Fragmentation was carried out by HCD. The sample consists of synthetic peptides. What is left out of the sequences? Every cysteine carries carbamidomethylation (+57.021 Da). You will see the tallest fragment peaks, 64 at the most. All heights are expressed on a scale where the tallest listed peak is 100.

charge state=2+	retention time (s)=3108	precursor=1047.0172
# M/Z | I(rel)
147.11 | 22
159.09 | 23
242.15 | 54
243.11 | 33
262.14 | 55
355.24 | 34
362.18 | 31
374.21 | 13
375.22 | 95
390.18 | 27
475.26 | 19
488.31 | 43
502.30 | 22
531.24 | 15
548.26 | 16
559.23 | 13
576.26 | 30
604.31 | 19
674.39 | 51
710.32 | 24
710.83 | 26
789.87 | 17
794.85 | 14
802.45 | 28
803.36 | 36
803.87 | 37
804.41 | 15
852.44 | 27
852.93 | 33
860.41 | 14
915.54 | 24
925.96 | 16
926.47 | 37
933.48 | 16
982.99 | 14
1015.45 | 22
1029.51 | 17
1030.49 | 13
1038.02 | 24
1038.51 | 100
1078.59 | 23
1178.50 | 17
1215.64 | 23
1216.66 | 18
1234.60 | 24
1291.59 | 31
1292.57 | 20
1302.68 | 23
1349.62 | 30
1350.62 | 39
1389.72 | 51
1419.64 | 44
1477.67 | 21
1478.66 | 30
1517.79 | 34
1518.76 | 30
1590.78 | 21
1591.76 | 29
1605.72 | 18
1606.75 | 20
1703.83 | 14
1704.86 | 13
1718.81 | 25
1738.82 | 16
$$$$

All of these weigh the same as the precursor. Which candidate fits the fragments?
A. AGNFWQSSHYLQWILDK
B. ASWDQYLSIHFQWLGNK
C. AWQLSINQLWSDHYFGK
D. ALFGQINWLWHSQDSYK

It's A: AGNFWQSSHYLQWILDK. Ion matches (b and y): 27 for A, 2 for B, 1 for C and 2 for D.

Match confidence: confident, 99%
Peak identities:
147.11,y1+
262.14,y2+
375.22,y3+
488.31,y4+
674.39,y5+
802.45,y6+
915.54,y7+
1078.59,y8+
1215.64,y9+
1302.68,y10+
1389.72,y11+
1517.79,y12+
1703.83,y13+
852.44,y13++
925.96,y14++
982.99,y15++
243.11,b3+
390.18,b4+
576.26,b5+
1015.45,b9+
1178.50,b10+
1291.59,b11+
1419.64,b12+
710.32,b12++
1605.72,b13+
803.36,b13++
1718.81,b14+
559.23,b5-NH3+
794.85,b13-NH3++
362.18,a4+
548.26,a5+
1038.02,prec-H2O++
1038.51,prec-NH3++
242.15,int LQ
159.09,imm. W
710.83,b12++ isotope